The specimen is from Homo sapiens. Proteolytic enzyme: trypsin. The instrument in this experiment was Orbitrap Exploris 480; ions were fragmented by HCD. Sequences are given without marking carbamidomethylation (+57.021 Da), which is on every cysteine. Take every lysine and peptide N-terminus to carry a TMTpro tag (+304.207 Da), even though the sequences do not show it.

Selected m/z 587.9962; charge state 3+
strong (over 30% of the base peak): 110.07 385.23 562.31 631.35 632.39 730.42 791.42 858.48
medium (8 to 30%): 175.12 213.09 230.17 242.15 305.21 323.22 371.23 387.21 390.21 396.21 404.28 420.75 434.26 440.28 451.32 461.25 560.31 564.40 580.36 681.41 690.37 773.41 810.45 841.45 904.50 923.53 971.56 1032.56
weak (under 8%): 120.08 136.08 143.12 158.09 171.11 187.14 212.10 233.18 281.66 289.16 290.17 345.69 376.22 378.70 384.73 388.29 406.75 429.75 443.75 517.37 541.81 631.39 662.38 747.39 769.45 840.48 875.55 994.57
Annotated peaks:
ion	m/z
y1	175.12
y3	289.16
y4	390.21
y5	461.25
y6	560.31
y7	631.35
y8	730.42
y9	858.48
y10	971.56
b1	434.26
b2	562.31
b3	690.37
b4	791.42
b5	904.50
b6	1032.56
y1-NH3	158.09
y9-NH3	841.45
b4-H2O	773.41
a3	662.38
internal AVA	242.15
intact tag	305.21
Potential peptides:
* EQQTLQVAVATGGR (99%)
Formula: C68[13C]7H129N21[15N]2O25; Calculated mass: 1760.9706 Da; Precursor error: -2.1 ppm; Backbone bonds with an ion: 12 of 13; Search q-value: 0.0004; Protein match: Hexokinase-3 (HK3, P52790); Location: 415-428; Organism: Homo sapiens; Neutral mass: 1760.967 Da; Order taken from the database: none